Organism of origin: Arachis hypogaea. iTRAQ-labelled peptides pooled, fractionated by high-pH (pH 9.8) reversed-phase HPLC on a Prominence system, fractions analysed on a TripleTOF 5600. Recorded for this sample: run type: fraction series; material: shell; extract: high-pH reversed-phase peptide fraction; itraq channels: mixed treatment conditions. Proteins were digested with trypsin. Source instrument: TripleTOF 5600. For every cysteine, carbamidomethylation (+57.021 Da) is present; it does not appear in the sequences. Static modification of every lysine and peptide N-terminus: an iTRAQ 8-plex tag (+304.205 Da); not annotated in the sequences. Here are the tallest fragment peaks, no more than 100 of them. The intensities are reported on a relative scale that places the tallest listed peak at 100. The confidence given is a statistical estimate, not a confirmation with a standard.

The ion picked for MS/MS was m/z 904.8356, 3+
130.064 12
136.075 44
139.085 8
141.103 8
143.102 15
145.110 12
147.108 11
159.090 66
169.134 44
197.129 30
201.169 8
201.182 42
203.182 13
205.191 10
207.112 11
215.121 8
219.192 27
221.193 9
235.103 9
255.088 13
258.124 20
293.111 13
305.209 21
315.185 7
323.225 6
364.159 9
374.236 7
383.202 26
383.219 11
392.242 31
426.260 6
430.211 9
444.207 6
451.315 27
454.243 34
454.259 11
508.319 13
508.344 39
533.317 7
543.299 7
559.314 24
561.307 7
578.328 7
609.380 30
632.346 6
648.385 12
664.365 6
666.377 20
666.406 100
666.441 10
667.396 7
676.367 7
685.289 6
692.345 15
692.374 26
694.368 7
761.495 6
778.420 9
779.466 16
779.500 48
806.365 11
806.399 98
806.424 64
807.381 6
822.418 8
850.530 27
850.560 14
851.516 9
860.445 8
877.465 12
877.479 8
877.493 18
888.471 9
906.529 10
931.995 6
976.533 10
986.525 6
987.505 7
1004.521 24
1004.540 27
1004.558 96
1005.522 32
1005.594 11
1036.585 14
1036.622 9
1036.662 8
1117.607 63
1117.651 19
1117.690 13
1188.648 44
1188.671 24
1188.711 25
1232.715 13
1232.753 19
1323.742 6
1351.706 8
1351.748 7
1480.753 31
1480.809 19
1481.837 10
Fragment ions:
451.32,y1 +K
508.34,y2 +G
609.38,y3 +T
666.41,y4 +G
779.50,y5 +I
850.53,y6 +A
1036.62,y7 +W
1232.72,y9 +PV
392.24,b1 +S
578.33,b2 +W
692.37,b3 +N
806.40,b4 +N
1004.54,b6 +VV
1117.65,b7 +L
1188.67,b8 +A
1351.75,b9 +Y
1480.75,b10 +E
761.50,y5-H2O
986.53,b6-H2O
987.51,b6-NH3
664.37,a3
778.42,a4
1323.74,a9
454.24,int(PVWA)
136.08,imm. Y
159.09,imm. W
Possible sequences:
- SWNNVVLAYEPVWAIGTGK (99%)
Theoretical neutral mass: 2711.4896 Da
Error: -1.7 ppm
Peptide ends: one end was not made by the enzyme